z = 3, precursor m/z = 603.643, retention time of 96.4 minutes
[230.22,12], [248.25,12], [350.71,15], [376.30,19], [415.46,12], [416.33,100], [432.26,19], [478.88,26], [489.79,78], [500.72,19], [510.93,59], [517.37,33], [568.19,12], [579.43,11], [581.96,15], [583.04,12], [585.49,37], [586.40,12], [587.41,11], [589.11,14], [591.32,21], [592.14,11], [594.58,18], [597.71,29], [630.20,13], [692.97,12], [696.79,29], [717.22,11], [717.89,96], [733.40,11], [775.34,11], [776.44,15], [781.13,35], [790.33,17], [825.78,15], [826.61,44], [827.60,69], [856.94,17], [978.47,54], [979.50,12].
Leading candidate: not identified

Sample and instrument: Sample species: Homo sapiens. The sample was digested using trypsin. Instrument = Orbitrap Fusion Lumos; fragmentation = CID. Fragment m/z values are accurate only to about 0.5.